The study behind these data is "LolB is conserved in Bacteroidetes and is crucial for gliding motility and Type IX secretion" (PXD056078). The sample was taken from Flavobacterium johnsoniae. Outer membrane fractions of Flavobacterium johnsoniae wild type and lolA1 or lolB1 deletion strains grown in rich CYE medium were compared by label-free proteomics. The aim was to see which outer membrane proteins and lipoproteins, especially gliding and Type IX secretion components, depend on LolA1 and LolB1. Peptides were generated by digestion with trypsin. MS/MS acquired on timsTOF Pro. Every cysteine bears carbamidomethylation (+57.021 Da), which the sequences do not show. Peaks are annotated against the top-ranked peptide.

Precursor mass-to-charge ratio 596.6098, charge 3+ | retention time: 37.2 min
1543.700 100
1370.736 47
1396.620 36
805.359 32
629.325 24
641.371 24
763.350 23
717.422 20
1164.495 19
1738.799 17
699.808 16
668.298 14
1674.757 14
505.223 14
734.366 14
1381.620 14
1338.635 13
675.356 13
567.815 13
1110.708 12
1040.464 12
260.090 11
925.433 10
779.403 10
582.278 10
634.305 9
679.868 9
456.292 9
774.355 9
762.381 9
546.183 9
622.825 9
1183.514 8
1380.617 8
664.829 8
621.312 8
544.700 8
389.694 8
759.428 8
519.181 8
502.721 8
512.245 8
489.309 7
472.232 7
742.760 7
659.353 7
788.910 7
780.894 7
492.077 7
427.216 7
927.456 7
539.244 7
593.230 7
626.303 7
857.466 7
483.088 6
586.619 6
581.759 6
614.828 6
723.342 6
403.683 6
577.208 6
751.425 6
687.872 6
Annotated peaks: 668.30 y5 | 805.36 y6 | 581.76 y10(2+) | 1396.62 y12 | 1543.70 y13 | 1674.76 y14 | 626.30 b5 | 763.35 y13-18(2+)
Suggested sequence: LMFSFSGNVHYQDSR - 90%
Modifications: none; Mass error: -1.2 ppm; Bond coverage: 6 of 14; Species: Flavobacterium johnsoniae; Observed mass: 1786.808 Da